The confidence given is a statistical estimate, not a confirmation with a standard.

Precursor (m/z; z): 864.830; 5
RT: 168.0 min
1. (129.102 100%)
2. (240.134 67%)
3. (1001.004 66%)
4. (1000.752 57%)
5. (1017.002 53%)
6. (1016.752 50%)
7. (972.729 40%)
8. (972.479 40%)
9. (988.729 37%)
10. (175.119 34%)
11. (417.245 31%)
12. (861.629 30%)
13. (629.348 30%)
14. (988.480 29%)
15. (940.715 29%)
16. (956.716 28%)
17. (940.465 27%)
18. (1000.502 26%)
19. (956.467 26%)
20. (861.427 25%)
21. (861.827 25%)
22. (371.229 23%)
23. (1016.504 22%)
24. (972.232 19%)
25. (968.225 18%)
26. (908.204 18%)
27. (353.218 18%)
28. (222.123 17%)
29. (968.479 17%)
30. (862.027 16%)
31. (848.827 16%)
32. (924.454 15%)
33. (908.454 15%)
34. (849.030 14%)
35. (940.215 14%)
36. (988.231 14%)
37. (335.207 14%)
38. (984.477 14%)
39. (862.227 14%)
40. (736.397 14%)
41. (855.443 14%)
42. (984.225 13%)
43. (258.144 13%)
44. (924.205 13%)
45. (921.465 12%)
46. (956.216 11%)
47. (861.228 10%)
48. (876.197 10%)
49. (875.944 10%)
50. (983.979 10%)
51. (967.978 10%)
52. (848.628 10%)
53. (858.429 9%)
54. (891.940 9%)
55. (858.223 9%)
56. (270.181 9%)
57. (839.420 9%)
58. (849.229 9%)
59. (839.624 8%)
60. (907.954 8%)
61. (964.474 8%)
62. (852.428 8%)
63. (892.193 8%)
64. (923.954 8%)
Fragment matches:
175.119	y1
240.134	b2-18
258.144	b2
353.218	b3-18
371.229	b3
417.245	y3
629.348	y11^2
736.397	y13^2
861.228	precursor-18^5
861.427	precursor-17^5
861.629	precursor-17^5 13C
861.827	precursor-17^5 13C2
862.027	precursor-17^5 13C3
1001.004	y17-17^2
Top hit: EKLQEEM[+15.9949]LQREEAENTLQSFRQDVDNASLARLDLER
P(correct): 60%
Runners-up: something else, probability 40%
Measured neutral mass: 4319.114 Da

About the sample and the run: Biological source: Homo sapiens. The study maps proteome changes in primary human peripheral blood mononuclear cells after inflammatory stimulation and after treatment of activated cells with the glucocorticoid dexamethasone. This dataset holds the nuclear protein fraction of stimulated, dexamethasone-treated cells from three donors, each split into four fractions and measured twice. Recorded for this sample: material: peripheral blood mononuclear cells; treatment: inflammatory stimulation plus dexamethasone; extract: nuclear proteins; method: Q Exactive LC-MS/MS. The protease here was trypsin. Fragmentation was carried out by HCD.